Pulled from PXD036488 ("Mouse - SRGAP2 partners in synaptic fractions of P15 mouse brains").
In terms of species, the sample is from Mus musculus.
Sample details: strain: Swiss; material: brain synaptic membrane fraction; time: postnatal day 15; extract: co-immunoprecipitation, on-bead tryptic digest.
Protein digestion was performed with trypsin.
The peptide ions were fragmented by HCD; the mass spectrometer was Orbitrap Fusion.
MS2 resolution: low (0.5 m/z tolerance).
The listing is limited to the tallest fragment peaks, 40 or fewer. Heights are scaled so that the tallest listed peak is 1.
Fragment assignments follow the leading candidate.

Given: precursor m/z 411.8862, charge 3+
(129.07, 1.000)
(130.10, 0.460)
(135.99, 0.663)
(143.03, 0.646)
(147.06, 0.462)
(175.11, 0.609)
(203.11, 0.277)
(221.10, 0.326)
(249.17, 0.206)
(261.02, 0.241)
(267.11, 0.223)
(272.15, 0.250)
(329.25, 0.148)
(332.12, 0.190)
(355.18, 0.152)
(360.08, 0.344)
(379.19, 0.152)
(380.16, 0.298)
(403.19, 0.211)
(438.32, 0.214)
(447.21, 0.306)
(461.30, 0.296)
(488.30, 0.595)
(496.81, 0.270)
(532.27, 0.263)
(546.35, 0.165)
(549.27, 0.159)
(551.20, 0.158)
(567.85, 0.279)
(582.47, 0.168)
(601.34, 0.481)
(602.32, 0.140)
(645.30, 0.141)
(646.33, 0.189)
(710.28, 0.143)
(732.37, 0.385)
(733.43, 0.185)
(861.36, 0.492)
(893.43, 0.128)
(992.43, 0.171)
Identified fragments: y_1 +R (175.11), y_3 +GQ (360.08), y_4 +K (488.30), y_5 +L (601.34), y_6 +M (732.37), y_7 +E (861.36), y_8 +M (992.43), y_8(2+) (496.81), y_9(2+) +A (532.27), y_10(2+) +A (567.85), y_10(3+) (379.19), a_2 (143.03), b_4-H2O or y_9(3+) (355.18), y_5 M+1 (602.32), y_6 M+1 (733.43)
Suggested sequence: VAAMEMLKGQR (prob. 99%)
PTMs: none
Molecular formula: C51H92N16O15S2
Precursor mass error: -0.1 ppm
Share of listed intensity explained: 42%
Protein: Unconventional myosin-Id (Myo1d, Q5SYD0)
Position in protein: 804-814
Protein's organism: Mus musculus
Observed mass: 1232.637 Da
Order not fixed by the main ion series: G9-Q10